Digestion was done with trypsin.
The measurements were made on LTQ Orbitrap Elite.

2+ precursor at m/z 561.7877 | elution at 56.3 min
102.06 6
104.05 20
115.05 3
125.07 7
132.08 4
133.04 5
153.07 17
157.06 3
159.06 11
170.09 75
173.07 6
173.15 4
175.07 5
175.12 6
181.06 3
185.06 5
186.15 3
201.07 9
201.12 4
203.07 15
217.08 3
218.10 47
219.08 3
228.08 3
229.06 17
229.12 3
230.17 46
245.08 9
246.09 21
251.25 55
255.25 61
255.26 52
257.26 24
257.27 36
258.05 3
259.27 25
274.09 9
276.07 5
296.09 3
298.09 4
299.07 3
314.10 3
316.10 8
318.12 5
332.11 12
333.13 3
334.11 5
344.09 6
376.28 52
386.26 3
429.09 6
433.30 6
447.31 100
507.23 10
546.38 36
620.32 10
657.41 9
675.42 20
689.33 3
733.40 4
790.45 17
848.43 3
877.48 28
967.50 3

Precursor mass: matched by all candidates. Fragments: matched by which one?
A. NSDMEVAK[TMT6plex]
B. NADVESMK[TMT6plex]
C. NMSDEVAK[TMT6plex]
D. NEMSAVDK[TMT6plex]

C = NMSDEVAK[TMT6plex]. Matched ions (b and y): 4 for A, 1 for B, 8 for C and 1 for D.

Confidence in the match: 0.99
Fragment annotation: 447.31 is y2+ | 376.28 is y1+ | 218.10 is a2+ | 230.17 is tag ion | 546.38 is y3+ | 877.48 is y6+ | 246.09 is b2+ | 104.05 is imm(M) | 675.42 is y4+ | 229.06 is b2-NH3+ | 790.45 is y5+ | 332.11 is internal-SDE | 657.41 is y4-H2O+ | 316.10 is b3-NH3+ | 102.06 is imm(E) | 334.11 is internal-MSD | 333.13 is b3+ | 228.08 is b2-H2O+ | 314.10 is internal-SDE-H2O